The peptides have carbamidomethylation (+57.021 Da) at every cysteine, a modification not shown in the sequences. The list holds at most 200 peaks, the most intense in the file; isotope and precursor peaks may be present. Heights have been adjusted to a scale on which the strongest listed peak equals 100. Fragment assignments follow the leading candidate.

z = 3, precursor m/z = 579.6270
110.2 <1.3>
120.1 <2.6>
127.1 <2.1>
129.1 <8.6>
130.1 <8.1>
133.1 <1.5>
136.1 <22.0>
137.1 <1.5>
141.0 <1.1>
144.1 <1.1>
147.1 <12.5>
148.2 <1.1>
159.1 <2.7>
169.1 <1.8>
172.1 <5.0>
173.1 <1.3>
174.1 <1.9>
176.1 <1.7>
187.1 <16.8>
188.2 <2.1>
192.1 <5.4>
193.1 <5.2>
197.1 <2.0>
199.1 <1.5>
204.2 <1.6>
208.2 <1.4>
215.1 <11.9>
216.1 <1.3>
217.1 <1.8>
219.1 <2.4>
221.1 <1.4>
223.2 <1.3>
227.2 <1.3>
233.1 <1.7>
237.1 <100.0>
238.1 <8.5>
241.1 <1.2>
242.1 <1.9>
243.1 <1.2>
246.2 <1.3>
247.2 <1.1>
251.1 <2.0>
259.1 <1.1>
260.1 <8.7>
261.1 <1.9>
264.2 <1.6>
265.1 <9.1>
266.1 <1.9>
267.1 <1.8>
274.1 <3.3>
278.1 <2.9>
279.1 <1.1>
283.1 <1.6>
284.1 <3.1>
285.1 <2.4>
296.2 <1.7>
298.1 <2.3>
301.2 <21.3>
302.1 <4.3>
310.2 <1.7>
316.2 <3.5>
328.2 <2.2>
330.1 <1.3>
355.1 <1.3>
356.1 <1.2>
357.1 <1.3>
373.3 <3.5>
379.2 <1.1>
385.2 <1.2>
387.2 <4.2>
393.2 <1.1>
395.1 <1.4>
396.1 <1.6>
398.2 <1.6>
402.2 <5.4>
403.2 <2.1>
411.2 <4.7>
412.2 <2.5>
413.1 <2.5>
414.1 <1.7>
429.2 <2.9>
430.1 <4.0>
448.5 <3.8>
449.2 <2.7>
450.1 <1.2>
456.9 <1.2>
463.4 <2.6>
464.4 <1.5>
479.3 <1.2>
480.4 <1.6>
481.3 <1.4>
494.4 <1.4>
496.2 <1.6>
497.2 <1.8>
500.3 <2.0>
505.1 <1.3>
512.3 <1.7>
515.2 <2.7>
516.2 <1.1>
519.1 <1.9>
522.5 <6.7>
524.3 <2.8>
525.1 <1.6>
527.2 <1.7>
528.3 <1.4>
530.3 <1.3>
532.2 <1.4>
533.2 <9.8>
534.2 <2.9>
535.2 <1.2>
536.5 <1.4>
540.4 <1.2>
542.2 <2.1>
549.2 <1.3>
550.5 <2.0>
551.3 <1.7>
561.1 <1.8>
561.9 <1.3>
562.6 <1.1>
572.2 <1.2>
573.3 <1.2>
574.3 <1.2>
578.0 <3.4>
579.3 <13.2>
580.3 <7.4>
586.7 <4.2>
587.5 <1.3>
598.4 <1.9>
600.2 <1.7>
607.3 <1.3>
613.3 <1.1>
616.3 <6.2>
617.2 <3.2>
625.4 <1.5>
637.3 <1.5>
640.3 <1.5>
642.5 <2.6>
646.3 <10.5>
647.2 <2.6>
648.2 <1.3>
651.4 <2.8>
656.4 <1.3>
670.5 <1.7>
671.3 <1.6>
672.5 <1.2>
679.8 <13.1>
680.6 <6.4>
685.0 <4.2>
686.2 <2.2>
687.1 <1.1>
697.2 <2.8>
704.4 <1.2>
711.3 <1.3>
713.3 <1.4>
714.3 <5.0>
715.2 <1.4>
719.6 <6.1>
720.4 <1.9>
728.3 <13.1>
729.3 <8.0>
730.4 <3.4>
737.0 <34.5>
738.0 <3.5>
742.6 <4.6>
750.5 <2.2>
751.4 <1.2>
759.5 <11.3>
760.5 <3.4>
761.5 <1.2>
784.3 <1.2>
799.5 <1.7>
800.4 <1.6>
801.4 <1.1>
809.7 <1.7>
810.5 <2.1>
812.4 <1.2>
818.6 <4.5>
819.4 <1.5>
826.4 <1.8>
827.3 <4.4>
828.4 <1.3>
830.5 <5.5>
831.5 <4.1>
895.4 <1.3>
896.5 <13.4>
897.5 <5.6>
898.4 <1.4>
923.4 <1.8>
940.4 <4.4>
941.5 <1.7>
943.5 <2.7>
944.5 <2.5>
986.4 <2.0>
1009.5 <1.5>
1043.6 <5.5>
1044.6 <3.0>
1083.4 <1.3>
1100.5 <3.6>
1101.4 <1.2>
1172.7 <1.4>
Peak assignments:
147.1  y1 +K
260.1  y2 +L
373.3  y3 +L
187.1  y3++
533.2  y4 +C
646.3  y5 +L
759.5  y6 +L
896.5  y7 +H
1043.6  y8 +F
651.4  y10++ +EE
679.8  y11++ +G
737.0  y12++ +N
818.6  y13++ +Y
265.1  b2 +TY
129.1  y1-H2O
515.2  y4-H2O
237.1  a2
728.3  y12-NH3++ or y12-H2O++
120.1  immonium F
136.1  immonium Y
516.2  y4-H2O isotope
534.2  y4 isotope
647.2  y5 isotope
760.5  y6 isotope
897.5  y7 isotope
1044.6  y8 isotope
Proposed sequence: TYNGEEFHLLCLLK, probability 0.99
Modifications: only the fixed ones; Error: -0.7 ppm; Share of listed intensity explained: 43%; Backbone bonds with an ion: 12 of 13; Neutral mass: 1735.859 Da

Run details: The sample was obtained from Plasmodium berghei anka. Recorded for this sample: strain: ANKA. Fragment tolerance: 0.5 m/z.